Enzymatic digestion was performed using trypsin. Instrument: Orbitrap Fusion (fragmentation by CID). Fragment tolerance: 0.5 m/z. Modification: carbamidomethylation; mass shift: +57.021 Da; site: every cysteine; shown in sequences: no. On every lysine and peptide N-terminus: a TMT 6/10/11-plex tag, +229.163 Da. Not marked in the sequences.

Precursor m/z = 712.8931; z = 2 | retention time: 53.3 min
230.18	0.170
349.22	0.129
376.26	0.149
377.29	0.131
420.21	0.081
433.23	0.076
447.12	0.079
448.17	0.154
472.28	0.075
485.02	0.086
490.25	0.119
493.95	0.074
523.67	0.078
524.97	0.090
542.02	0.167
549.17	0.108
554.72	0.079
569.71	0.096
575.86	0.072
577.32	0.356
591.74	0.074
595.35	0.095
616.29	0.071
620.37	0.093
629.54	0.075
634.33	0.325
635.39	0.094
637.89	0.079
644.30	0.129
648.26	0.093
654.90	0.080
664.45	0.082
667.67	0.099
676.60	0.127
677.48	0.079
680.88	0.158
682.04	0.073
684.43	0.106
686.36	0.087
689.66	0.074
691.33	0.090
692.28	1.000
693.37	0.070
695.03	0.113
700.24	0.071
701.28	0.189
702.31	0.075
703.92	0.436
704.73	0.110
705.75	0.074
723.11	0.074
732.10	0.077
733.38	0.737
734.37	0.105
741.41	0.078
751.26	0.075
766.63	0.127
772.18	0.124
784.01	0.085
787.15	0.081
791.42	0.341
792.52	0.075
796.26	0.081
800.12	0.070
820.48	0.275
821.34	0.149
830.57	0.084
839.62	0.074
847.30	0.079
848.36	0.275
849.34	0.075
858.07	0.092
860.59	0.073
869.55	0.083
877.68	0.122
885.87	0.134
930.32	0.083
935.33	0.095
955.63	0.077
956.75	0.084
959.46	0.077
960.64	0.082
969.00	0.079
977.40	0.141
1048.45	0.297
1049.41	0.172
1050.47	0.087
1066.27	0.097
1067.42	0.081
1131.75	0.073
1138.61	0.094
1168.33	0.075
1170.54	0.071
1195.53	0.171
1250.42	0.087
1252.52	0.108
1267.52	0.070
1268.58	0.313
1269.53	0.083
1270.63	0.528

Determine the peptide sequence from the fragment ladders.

Precursor record: m/z 712.8931 | charge 2+ | neutral mass 1423.772 Da.

y series (read from the C-terminus; start 19.018, water plus a proton):
y1 376.26: +357.24 = K(+229.16)
y2 490.25: +113.99 = N
y3 577.32: +87.07 = S
y4 634.33: +57.01 = G
y5 733.38: +99.05 = V
y7 977.40: +244.02 = a gap that could be D + E, or F + P, or L/I + M, or M(+15.99) + P
y8 1048.45: +71.05 = A
Intact peptide (MH+) less the final y ion: 376.33 = F with the terminal +229.16

b series read N-terminus first; origin at a proton (1.007):
b2 448.17: +447.16 = a gap that could be A + F, or A + M(+15.99), or M + S, after taking off the terminal +229.16
b4 692.28: +244.11 = a gap that could be D + E, or F + P, or L/I + M, or M(+15.99) + P
b5 791.42: +99.14 = V
b7 935.33: +143.91 = a gap that could be G + S
MH+ minus water minus the last b ion: 471.44 = a gap that could be K(+229.16) + N

Together the steps give FA(244.11 Da)VGSNK, with each open stretch written as its mass.

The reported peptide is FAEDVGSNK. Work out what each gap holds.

244.11: ED, 244.070 by calculation
Calculated mass 1423.771 Da; observed 1423.772 Da.

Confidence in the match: 99%
Annotation: a1+ (349.22) | y1+ (376.26) | a2+ (420.21) | b2+ (448.17) | y2-H2O+ (472.28) | y2+ (490.25) | y8++ (524.97) | a3+ (549.17) | y3+ (577.32) | y4-H2O+ (616.29) | y4+ (634.33) | y4+ 13C (635.39) | b4+ (692.28) | b4+ 13C (693.37) | p-H2O++ (703.92) | y5+ (733.38) | y5+ 13C (734.37) | b5+ (791.42) | b5+ 13C (792.52) | y6+ or b6+ (848.36) | b7+ (935.33) | y7-H2O+ (959.46) | y7+ (977.40) | y8+ (1048.45)